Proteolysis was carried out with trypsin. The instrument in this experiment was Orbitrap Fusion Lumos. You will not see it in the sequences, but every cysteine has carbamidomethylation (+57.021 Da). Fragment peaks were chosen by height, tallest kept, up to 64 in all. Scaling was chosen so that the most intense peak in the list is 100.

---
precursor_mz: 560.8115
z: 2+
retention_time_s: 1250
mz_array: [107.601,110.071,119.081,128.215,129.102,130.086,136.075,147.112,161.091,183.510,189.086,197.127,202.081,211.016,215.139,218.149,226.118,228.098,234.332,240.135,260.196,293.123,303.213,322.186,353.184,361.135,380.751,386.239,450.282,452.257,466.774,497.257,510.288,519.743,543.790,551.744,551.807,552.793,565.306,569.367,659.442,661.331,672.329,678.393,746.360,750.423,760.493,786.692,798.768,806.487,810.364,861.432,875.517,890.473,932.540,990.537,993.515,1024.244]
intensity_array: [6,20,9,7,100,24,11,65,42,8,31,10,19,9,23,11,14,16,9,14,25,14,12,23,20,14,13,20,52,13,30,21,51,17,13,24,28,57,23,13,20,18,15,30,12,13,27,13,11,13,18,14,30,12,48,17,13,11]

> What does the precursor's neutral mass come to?
The m/z less the proton mass (1.00728), all multiplied by 2, is 1119.608 Da.

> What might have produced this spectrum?
TSGDTGKTIIK
Chance of being right: 99%

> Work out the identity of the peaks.
y1-H2O 129.10, y1-NH3 130.09, y1 147.11, a2 161.09, b2 189.09, b3-H2O 228.10, y2 260.20, b4 361.14, y7(2+) 380.75, y9(2+) 466.77, y10(2+) 510.29, p-H2O(2+) 551.81, y6 659.44, y7 760.49, b9 861.43, y8 875.52, y9 932.54
Probable co-eluting peptide: SNNKLDFRK, 2+, precursor 561.30. Ions: b2 202.08, y2 303.21, y3 450.28, y4 565.31, b6 672.33, y5 678.39, y6 806.49